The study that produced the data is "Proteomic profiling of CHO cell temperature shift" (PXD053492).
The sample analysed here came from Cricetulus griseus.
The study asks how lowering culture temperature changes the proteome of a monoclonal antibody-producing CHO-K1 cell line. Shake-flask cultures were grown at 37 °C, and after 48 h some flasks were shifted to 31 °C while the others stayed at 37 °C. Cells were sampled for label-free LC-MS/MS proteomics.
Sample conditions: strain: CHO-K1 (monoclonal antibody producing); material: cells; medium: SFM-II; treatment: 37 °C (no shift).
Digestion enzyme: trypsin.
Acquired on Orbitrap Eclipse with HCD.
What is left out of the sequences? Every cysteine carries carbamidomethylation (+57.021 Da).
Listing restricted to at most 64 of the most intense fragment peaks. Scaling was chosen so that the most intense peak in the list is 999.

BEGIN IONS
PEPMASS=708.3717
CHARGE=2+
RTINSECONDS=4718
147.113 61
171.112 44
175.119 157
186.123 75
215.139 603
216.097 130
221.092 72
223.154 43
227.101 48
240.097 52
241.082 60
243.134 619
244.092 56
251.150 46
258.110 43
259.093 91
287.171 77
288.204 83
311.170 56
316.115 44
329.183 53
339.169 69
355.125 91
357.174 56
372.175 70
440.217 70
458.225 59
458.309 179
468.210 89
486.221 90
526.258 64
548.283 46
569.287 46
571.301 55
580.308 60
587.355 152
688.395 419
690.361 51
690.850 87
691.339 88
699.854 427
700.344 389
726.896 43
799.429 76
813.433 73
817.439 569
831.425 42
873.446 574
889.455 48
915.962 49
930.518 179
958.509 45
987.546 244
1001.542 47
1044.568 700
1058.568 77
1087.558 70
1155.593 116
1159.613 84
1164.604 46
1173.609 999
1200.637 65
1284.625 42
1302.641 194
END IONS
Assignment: IEEGGLETEGLLR
Confidence: very high
Modified residues: none
Elemental formula: C60H102N16O23
Calculated mass: 1414.7304 Da
Cleavages seen: 11 of 12
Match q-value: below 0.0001
Precursor neutral mass: 1414.729 Da
Fragment assignments: y1 = 175.119; y2 = 288.204; y4 = 458.309; y5 = 587.355; y6 = 688.395; y7 = 817.439; y8 = 930.518; y9 = 987.546; y10 = 1044.568; y11 = 1173.609; y12 = 1302.641; b2 = 243.134; b3 = 372.175; b5 = 486.221; y7-H2O = 799.429; y11-H2O = 1155.593; b5-H2O = 468.210; a2 = 215.139; a5 = 458.225; precursor-NH3²⁺ = 699.854; int GL = 171.112; int EE-H2O = 241.082; int EGG = 244.092; int EE = 259.093; int EEG = 316.115; int EGGL = 357.174